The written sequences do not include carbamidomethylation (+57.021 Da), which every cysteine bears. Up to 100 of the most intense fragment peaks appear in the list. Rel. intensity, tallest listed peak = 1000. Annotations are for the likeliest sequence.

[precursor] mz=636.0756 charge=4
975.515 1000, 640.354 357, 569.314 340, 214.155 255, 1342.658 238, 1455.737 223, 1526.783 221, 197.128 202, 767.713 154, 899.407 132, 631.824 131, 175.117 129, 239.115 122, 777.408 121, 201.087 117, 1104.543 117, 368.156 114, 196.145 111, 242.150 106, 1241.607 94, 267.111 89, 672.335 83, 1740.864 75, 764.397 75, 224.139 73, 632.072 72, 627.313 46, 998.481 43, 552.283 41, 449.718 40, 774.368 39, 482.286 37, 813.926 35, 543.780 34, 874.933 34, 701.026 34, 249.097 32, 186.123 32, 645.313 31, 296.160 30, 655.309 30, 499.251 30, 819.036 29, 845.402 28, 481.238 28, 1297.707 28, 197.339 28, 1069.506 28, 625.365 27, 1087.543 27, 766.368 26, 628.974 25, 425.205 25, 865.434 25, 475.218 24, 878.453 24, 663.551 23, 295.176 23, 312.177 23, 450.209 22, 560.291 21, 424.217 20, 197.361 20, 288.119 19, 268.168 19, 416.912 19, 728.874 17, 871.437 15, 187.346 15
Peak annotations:
* 175.117 = y1 +R
* 312.177 = y2 +H
* 482.286 = y4 +GL
* 569.314 = y5 +S
* 640.354 = y6 +A
* 777.408 = y7 +H
* 878.453 = y8 +T
* 975.515 = y9 +P
* 1104.543 = y10 +E
* 1241.607 = y11 +H
* 1342.658 = y12 +T
* 1455.737 = y13 +I
* 1526.783 = y14 +A
* 1740.864 = y16 +DV
* 242.150 = b2 +QL
* 543.780 = b11^2
* 552.283 = y5-17
* 1087.543 = y10-17
* 224.139 = b2-18
* 295.176 = b3-18
* 296.160 = b3-17
* 424.217 = b4-18
* 425.205 = b4-17
* 655.309 = b7-18
* 899.407 = b9-17
* 449.718 = b9-18^2
* 450.209 = b9-17^2
* 998.481 = b10-17
* 499.251 = b10-18^2
* 1069.506 = b11-17
* 214.155 = a2
* 631.824 = precursor-17^4
* 186.123 = int(GK)
* 201.087 = int(AE)
* 239.115 = int(TH)
* 249.097 = int(HE-18)
* 267.111 = int(HE)
* 288.119 = int(AES)
* 368.156 = int(THE)
* 481.238 = int(ITHE)
* 632.072 = precursor-17^4+i
Matches:
1. QLAESSGKDVAITHEPTHASGLHR, almost certain
PTMs: none | Chemical formula: C107H173N35O37 | Calculated mass: 2540.2732 Da | Precursor error: +0.1 ppm | Explained intensity: 79% | Backbone bonds with an ion: 15 of 23 | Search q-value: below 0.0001 | Organism: Sordaria macrospora | Order not fixed by the main ion series: Q1-L2, A3-K8, D9-V10, G21-L22

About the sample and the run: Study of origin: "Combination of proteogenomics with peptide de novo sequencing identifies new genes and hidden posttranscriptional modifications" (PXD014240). This sample is of Sordaria macrospora origin. The sample: strain: R19027 (wild type); genotype: wild type; genome: PRJNA391581; material: mycelium; time: 7 days; medium: BMM liquid medium; method: trypsin digestion, pH 8. Proteins were digested with trypsin.